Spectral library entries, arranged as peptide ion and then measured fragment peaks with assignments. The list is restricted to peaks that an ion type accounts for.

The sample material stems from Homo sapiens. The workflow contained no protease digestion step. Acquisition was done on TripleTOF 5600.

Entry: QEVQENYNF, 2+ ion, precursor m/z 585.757
-----
[120.082, 1.00] [immonium F]
[136.077, 0.86] [immonium Y]
[166.084, 0.30] [y1]
[228.133, 0.34] [internal VQ]
[230.118, 0.18] [a2]
[240.100, 0.78] [b2-H2O]
[258.110, 0.92] [b2]
[263.102, 0.28] [y2-NH3]
[278.114, 0.53] [internal NY]
[280.127, 0.34] [y2]
[339.170, 0.60] [b3-H2O]
[340.147, 0.30] [b3-NH3]
[357.177, 0.73] [b3]
[467.226, 0.55] [b4-H2O]
[485.236, 0.47] [b4]
[596.276, 0.29] [b5-H2O]
[614.275, 0.21] [b5]
[710.312, 0.43] [b6-H2O]
[728.317, 0.72] [b6]
[874.363, 0.16] [b7-NH3]
[891.382, 0.16] [b7]
[1005.410, 0.36] [b8]
-----
Posterior probability: 99%

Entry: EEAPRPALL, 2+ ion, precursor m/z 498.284
-----
[86.098, 0.24] [immonium L/I]
[102.055, 0.06] [a1]
[132.104, 0.14] [y1]
[231.101, 0.10] [a2]
[241.086, 0.19] [b2-H2O]
[245.187, 0.13] [y2]
[333.723, 0.04] [y6++]
[413.279, 0.09] [y4]
[535.336, 0.13] [internal PRPAL]
[565.277, 0.10] [b5-H2O]
[569.377, 0.08] [y5]
[662.323, 0.05] [b6-H2O]
[666.430, 1.00] [y6]
[733.371, 0.73] [b7-H2O]
[737.468, 0.52] [y7]
[751.380, 0.08] [b7]
[846.447, 0.61] [b8-H2O]
[866.504, 0.04] [y8]
-----
Posterior probability: 99%